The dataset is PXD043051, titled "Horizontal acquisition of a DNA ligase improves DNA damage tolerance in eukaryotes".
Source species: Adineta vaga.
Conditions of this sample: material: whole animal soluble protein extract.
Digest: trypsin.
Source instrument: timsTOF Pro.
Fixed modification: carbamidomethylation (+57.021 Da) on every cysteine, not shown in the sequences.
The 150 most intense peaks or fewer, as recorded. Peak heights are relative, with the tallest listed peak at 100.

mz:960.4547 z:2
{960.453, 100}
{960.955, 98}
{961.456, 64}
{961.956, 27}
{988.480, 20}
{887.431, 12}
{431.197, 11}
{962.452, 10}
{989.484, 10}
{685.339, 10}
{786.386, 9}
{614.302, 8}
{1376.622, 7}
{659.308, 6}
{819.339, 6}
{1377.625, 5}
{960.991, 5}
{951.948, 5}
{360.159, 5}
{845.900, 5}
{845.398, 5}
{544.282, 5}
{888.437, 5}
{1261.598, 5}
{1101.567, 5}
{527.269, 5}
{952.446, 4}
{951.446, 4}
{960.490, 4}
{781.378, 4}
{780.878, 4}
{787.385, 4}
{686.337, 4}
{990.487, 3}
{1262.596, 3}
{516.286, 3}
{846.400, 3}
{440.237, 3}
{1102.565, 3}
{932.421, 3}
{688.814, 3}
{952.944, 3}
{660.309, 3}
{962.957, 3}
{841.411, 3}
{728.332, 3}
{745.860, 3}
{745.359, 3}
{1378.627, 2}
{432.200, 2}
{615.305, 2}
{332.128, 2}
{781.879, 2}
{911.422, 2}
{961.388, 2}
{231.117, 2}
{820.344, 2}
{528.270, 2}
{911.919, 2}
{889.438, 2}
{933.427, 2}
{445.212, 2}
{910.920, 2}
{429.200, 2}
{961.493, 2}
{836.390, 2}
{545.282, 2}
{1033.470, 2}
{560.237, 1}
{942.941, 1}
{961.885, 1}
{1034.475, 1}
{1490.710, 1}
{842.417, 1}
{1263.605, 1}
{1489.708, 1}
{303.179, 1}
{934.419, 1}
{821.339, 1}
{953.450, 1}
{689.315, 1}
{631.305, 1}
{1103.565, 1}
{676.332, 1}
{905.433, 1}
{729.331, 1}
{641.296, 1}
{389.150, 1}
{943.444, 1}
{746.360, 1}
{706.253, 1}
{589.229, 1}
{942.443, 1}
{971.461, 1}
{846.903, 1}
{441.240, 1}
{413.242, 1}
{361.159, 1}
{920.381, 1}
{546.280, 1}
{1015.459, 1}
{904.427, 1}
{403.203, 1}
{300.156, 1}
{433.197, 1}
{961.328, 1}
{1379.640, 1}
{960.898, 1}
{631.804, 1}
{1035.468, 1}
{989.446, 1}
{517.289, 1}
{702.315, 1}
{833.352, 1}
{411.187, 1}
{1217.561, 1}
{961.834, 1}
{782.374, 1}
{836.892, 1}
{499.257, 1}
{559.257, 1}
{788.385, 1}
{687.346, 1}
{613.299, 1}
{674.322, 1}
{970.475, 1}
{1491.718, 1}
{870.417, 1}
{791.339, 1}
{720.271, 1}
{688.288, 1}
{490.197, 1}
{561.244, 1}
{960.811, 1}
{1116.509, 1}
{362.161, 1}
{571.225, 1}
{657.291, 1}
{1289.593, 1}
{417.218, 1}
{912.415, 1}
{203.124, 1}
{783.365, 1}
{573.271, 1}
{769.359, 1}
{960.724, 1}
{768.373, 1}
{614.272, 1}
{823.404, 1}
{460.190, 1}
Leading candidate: VMEAIDCITTTASSHQR (confidence 99%)
Modifications: only the fixed ones
Formula: C77H130N24O29S2
Theoretical neutral mass: 1918.8877 Da
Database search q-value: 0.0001
Assignments: 303.18 y2; 440.24 y3; 527.27 y4; 614.30 y5; 685.34 y6; 786.39 y7; 887.43 y8; 988.48 y9; 1101.57 y10; 1261.60 y11; 631.31 y11²⁺; 1376.62 y12; 688.81 y12²⁺; 1489.71 y13; 745.36 y13²⁺; 780.88 y14²⁺; 845.40 y15²⁺; 910.92 y16²⁺; 231.12 b2; 360.16 b3; 431.20 b4; 544.28 b5; 659.31 b6; 819.34 b7; 932.42 b8; 1033.47 b9; 768.37 y7-H2O; 769.36 y7-NH3; 970.48 y9-H2O; 971.46 y9-NH3; 836.39 y15-H2O²⁺; 641.30 b6-H2O; 1015.46 b9-H2O; 1116.51 b10-H2O; 1217.56 b11-H2O; 203.12 a2; 403.20 a4; 516.29 a5; 791.34 a7; 904.43 a8; 951.45 precursor-H2O²⁺; 960.45 precursor²⁺; 300.16 int(AID); 332.13 int(MEA); 389.15 int(IDC); 429.20 int(EAID); 445.21 int(MEAI); 460.19 int(AIDC); 490.20 int(DCIT); 432.20 b4 iso1; 441.24 y3 iso1; 517.29 a5 iso1; 528.27 y4 iso1; 545.28 b5 iso1; 615.31 y5 iso1; 631.80 y11²⁺ iso1; 660.31 b6 iso1; 686.34 y6 iso1; 687.35 y6 iso2; 689.32 y12²⁺ iso1; 745.86 y13²⁺ iso1; 746.36 y13²⁺ iso2; 781.38 y14²⁺ iso1; 781.88 y14²⁺ iso2; 782.37 y14²⁺ iso3; 787.39 y7 iso1; 788.39 y7 iso2; 820.34 b7 iso1; 836.89 y15-H2O²⁺ iso1; 845.90 y15²⁺ iso1; 846.40 y15²⁺ iso2; 846.90 y15²⁺ iso3; 888.44 y8 iso1; 889.44 y8 iso2; 911.42 y16²⁺ iso1; 911.92 y16²⁺ iso2; 912.42 y16²⁺ iso3; 933.43 b8 iso1; 951.95 precursor-H2O²⁺ iso1; 952.45 precursor-H2O²⁺ iso2; 952.94 precursor-H2O²⁺ iso3; 989.48 y9 iso1; 990.49 y9 iso2; 1034.48 b9 iso1; 1102.57 y10 iso1; 1103.57 y10 iso2; 1262.60 y11 iso1; 1263.61 y11 iso2; 1377.63 y12 iso1; 1378.63 y12 iso2; 1379.64 y12 iso3; 1490.71 y13 iso1; 1491.72 y13 iso2